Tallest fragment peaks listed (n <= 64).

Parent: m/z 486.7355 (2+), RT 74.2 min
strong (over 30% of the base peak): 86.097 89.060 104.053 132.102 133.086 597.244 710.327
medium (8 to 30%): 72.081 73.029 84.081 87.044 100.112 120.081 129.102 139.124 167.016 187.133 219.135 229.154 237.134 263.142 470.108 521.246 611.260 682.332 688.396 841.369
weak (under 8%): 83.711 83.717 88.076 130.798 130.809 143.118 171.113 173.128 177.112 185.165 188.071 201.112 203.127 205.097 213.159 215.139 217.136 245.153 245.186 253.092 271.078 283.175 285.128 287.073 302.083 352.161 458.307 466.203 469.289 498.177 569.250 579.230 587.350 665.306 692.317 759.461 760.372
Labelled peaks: 72.081 is immonium V, 86.097 is immonium L/I, 104.053 is immonium M, 132.102 is y1, 205.097 is b4++, 237.134 is b2, 253.092 is internal-HD, 263.142 is y2, 352.161 is b3, 466.203 is b5, 569.250 is a6, 579.230 is b6-H2O, 597.244 is b6, 682.332 is a7, 692.317 is b7-H2O, 710.327 is b7, 841.369 is b8
Possible identities: {"VHDGGMLML": 0.99}
Theoretical neutral mass: 971.4569 Da
Intensity explained: 56%
Cleavages seen: 7 of 8
Measured neutral mass: 971.456 Da
Order not fixed by the main ion series: V1-H2

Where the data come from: Sample: Homo sapiens. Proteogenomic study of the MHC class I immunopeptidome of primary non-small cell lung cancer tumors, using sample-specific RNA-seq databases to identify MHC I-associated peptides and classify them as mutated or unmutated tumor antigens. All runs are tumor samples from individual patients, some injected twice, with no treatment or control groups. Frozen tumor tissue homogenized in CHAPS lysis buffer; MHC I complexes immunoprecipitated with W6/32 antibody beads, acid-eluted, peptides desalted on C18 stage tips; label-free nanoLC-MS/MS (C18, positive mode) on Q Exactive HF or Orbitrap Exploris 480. Recorded for this sample: material: lung tumor tissue; clinical group: non-small cell lung carcinoma; extract: MHC class I immunoprecipitation (W6/32), eluted peptides. No protease was added before measurement.